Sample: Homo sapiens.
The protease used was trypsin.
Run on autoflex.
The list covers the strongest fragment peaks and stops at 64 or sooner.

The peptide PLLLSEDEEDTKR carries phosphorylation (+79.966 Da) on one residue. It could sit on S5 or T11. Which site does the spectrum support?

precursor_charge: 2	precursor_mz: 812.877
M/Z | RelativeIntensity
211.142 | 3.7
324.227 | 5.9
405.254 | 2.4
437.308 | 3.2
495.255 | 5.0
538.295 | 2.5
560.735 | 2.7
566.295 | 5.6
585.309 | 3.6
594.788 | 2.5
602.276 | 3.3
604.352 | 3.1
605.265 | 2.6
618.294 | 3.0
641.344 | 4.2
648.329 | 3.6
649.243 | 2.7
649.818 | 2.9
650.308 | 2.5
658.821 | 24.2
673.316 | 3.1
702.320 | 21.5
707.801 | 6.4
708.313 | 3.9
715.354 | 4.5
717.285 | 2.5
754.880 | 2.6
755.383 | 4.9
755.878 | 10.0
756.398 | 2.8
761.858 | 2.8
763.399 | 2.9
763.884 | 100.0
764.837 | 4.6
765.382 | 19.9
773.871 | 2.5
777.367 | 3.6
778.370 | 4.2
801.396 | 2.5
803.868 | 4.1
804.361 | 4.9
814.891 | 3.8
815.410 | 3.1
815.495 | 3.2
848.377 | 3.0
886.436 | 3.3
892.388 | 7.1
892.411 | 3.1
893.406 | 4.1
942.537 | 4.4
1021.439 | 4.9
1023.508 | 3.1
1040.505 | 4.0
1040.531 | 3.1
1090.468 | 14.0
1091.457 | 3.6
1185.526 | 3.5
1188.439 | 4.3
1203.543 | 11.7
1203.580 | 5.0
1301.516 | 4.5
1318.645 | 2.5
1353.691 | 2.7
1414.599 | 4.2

y5+ at 648.329, y6+ at 777.367 and y8+ at 1021.439 will fit S5 but will not fit T11. The modified residue is S5: PLLLS[+79.9663]EDEEDTKR.

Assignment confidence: 99%
Fragment assignments: 211.142 = b2+ | 324.227 = b3+ | 437.308 = b4+ | 602.276 = y10-H3PO4++ | 648.329 = y5+ | 658.821 = y11-H3PO4++ | 707.801 = y11++ | 715.354 = y12-H3PO4++ | 763.884 = precursor-H3PO4++ | 777.367 = y6+ | 803.868 = precursor-H2O++ | 804.361 = precursor-NH3++ | 848.377 = b7+ | 892.411 = y7+ | 1021.439 = y8+ | 1090.468 = y9-H3PO4+ | 1188.439 = y9+ | 1203.543 = y10-H3PO4+ | 1301.516 = y10+ | 1414.599 = y11+